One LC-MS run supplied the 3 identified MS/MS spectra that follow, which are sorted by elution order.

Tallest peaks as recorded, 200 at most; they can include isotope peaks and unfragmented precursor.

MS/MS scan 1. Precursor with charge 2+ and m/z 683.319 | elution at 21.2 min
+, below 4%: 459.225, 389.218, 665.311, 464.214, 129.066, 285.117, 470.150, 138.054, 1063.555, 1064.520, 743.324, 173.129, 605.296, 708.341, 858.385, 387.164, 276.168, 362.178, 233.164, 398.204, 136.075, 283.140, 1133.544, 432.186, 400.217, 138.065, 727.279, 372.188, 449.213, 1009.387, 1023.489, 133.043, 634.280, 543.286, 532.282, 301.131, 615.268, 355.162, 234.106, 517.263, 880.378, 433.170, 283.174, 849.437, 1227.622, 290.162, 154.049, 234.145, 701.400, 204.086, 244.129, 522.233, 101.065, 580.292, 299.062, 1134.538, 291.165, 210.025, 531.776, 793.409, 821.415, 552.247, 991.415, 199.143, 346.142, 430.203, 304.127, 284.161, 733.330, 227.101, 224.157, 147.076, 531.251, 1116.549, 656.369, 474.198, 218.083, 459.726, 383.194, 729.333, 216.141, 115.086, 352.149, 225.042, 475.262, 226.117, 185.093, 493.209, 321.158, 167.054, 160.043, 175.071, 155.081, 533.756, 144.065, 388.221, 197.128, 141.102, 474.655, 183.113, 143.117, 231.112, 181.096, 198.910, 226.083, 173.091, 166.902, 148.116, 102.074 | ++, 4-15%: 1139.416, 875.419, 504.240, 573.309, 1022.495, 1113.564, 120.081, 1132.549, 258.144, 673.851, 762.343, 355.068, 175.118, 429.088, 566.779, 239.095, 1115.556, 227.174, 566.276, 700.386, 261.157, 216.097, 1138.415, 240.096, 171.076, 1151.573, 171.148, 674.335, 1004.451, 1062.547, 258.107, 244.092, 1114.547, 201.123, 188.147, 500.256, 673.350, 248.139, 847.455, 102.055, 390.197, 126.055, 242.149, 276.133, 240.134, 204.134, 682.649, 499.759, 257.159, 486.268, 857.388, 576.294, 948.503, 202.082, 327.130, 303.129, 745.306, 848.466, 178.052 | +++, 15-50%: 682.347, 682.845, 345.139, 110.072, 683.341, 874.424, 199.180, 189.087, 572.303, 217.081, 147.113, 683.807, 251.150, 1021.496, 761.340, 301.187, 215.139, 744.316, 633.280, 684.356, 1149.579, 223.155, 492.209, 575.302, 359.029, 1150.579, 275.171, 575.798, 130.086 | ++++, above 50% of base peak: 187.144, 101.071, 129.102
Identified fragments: 147.113 y1 | 275.171 y2 | 390.197 y3 | 504.240 y4 | 633.280 y5 | 761.340 y6 | 874.424 y7 | 1021.496 y8 | 217.081 b2 | 345.139 b3 | 492.209 b4 | 605.296 b5 | 129.102 y1-H2O | 130.086 y1-NH3 | 257.159 y2-H2O | 258.144 y2-NH3 | 372.188 y3-H2O | 615.268 y5-H2O | 743.324 y6-H2O | 744.316 y6-NH3 | 566.276 y9-H2O 2+ | 327.130 b3-H2O | 474.198 b4-H2O | 189.087 a2 | 464.214 a4 | 389.218 int. QFI | 101.071 imm Q | 102.055 imm E | 120.081 imm F | 102.074 imm Q 13C | 148.116 y1 13C | 218.083 b2 13C | 346.142 b3 13C | 493.209 b4 13C | 566.779 y9-H2O 2+ 13C | 634.280 y5 13C | 762.343 y6 13C | 1022.495 y8 13C
Candidate sequences:
* SEQFIQENDQK (99%)
Source protein: Coiled-coil domain-containing protein 42 (CCDC42, Q96M95); Observed mass: 1364.623 Da
Apparently also in the isolation window: TISNTFKPSSPGK, charge 2, m/z 682.36; its peaks: 204.134 y2 | 215.139 b2 | 301.187 y3 | 388.221 y4 | 517.263 b5 | 572.303 y6

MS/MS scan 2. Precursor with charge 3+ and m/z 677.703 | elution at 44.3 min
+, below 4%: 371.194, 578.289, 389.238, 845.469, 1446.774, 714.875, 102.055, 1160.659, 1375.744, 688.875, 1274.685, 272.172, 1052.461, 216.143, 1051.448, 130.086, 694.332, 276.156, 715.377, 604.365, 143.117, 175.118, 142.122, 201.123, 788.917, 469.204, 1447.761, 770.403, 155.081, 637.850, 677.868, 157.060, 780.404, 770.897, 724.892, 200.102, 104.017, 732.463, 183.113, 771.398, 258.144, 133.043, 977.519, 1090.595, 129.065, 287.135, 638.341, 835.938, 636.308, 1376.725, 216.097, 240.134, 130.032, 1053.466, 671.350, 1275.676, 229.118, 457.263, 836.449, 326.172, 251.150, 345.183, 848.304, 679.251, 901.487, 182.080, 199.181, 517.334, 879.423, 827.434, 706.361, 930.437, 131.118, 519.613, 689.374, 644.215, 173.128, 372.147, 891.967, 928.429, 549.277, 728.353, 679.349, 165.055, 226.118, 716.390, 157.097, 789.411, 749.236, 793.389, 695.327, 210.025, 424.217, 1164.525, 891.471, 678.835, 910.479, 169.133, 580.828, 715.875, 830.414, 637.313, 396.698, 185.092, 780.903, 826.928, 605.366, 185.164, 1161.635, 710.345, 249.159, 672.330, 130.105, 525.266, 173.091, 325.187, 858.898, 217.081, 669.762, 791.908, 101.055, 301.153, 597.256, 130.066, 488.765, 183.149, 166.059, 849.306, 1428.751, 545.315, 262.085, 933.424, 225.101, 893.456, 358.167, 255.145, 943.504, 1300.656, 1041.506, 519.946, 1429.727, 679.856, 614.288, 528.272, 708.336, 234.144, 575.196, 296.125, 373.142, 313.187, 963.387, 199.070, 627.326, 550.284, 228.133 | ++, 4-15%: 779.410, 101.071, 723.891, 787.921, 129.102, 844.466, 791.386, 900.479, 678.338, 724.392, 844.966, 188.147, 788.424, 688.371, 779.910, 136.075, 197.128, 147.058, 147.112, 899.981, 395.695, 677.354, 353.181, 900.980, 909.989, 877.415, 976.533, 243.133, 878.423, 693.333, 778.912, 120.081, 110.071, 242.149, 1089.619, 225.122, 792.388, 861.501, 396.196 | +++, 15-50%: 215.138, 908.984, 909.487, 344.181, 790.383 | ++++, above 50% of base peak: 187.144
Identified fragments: 147.112 y1 | 276.156 y2 | 389.238 y3 | 517.334 y4 | 604.365 y5 | 732.463 y6 | 861.501 y7 | 976.533 y8 | 488.765 y8 2+ | 1089.619 y9 | 545.315 y9 2+ | 1160.659 y10 | 580.828 y10 2+ | 1274.685 y11 | 637.850 y11 2+ | 1375.744 y12 | 688.371 y12 2+ | 1446.774 y13 | 723.891 y13 2+ | 787.921 y14 2+ | 844.466 y15 2+ | 908.984 y16 2+ | 215.138 b2 | 344.181 b3 | 457.263 b4 | 129.102 y1-H2O | 130.086 y1-NH3 | 258.144 y2-H2O | 130.066 y2-NH3 2+ | 778.912 y14-H2O 2+ | 779.410 y14-NH3 2+ | 899.981 y16-H2O 2+ | 900.479 y16-NH3 2+ | 197.128 b2-H2O | 326.172 b3-H2O | 187.144 a2 | 155.081 int. AT-H2O | 173.091 int. AT | 200.102 int. QA | 201.123 int. LD-CO | 216.097 int. TN | 225.122 int. IE-H2O | 229.118 int. LD | 242.149 int. IQ | 243.133 int. IE | 287.135 int. ATN | 313.187 int. IQA | 353.181 int. EIQ-H2O | 371.194 int. EIQ | 101.071 imm Q | 102.055 imm E | 188.147 a2 13C | 216.143 b2 13C | 345.183 b3 13C | 605.366 y5 13C | 688.875 y12 2+ 13C | 689.374 y12 2+ 13C2 | 724.392 y13 2+ 13C | 724.892 y13 2+ 13C2 | 779.910 y14-NH3 2+ 13C | 788.424 y14 2+ 13C | 844.966 y15 2+ 13C | 845.469 y15 2+ 13C2 | 900.980 y16-NH3 2+ 13C | 901.487 y16-NH3 2+ 13C2 | 909.487 y16 2+ 13C | 909.989 y16 2+ 13C2
Candidate sequences:
* TIEIQATNALDEKSKLEK (99%)
Source protein: Leucine zipper transcription factor-like protein 1 (LZTFL1, Q9NQ48); Observed mass: 2030.087 Da

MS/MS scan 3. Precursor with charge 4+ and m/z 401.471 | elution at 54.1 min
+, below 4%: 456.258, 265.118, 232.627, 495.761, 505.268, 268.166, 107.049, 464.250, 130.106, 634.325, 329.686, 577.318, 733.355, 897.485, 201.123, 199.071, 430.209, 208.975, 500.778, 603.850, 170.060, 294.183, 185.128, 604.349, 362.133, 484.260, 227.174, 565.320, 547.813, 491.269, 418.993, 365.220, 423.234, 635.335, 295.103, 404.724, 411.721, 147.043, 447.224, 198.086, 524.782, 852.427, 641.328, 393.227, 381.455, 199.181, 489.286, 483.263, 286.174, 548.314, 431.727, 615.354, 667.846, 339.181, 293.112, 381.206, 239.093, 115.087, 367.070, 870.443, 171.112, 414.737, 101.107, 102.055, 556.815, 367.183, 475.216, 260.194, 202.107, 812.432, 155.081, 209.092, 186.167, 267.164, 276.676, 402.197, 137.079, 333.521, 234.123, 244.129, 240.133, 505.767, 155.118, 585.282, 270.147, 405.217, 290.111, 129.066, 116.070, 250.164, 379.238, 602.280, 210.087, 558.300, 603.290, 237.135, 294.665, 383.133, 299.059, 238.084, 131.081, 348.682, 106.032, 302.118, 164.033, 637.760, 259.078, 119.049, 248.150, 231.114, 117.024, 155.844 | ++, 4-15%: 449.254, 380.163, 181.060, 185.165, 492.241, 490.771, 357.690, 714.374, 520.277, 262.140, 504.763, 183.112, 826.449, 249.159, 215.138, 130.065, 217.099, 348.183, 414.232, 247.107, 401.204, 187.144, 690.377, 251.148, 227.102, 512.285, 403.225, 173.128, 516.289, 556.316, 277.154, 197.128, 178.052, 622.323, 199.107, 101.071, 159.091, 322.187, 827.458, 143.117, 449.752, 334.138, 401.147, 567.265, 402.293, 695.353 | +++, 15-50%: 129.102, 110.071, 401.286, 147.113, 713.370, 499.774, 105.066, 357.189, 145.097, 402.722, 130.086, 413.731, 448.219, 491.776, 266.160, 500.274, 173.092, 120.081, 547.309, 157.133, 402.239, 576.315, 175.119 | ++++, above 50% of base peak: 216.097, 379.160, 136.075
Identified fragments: 147.113 y1 | 262.140 y2 | 448.219 y3 | 576.315 y4 | 713.370 y5 | 357.189 y5 2+ | 826.449 y6 | 413.731 y6 2+ | 897.485 y7 | 449.254 y7 2+ | 499.774 y8 2+ | 333.521 y8 3+ | 556.316 y9 2+ | 216.097 b2 | 379.160 b3 | 492.241 b4 | 129.102 y1-H2O | 130.086 y1-NH3 | 244.129 y2-H2O | 430.209 y3-H2O | 558.300 y4-H2O | 695.353 y5-H2O | 348.183 y5-H2O 2+ | 404.724 y6-H2O 2+ | 405.217 y6-NH3 2+ | 490.771 y8-H2O 2+ | 547.309 y9-H2O 2+ | 603.850 y10-H2O 2+ | 198.086 b2-H2O | 199.071 b2-NH3 | 362.133 b3-NH3 | 475.216 b4-NH3 | 464.250 a4 | 145.097 int. TA-CO | 155.081 int. TA-H2O | 157.133 int. AI-CO | 173.092 int. TA | 185.128 int. AI | 187.144 int. LT-CO | 197.128 int. LT-H2O | 199.181 int. LL-CO | 215.138 int. LT | 227.174 int. LL | 249.159 int. YL-CO | 251.148 int. IH | 266.160 int. HK | 268.166 int. LTA-H2O | 277.154 int. YL | 286.174 int. LTA | 322.187 int. AIH | 423.234 int. TAIH | 565.320 int. IHKW | 567.265 int. HKWD | 101.071 imm Q | 101.107 imm K | 110.071 imm H | 136.075 imm Y | 159.091 imm W | 130.106 y1-H2O 13C | 137.079 imm Y 13C | 217.099 b2 13C | 250.164 int. YL-CO 13C | 267.164 int. HK 13C | 348.682 y5-H2O 2+ 13C | 357.690 y5 2+ 13C | 380.163 b3 13C | 414.232 y6 2+ 13C | 414.737 y6 2+ 13C2 | 449.752 y7 2+ 13C | 491.269 y8-H2O 2+ 13C | 500.274 y8 2+ 13C | 500.778 y8 2+ 13C2 | 547.813 y9-H2O 2+ 13C | 548.314 y9-H2O 2+ 13C2 | 556.815 y9 2+ 13C | 577.318 y4 13C | 604.349 y10-H2O 2+ 13C | 714.374 y5 13C | 827.458 y6 13C
Candidate sequences:
* SQYLLTAIHKWDK (99%)
Source protein: Secreted frizzled-related protein 1 (SFRP1, Q8N474); Observed mass: 1601.855 Da

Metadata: The origin of the sample is Homo sapiens. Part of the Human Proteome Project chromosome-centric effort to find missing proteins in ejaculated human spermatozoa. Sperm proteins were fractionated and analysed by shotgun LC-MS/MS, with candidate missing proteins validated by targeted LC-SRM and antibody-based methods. The peptides come from proteins digested with trypsin. Acquired with HCD fragmentation.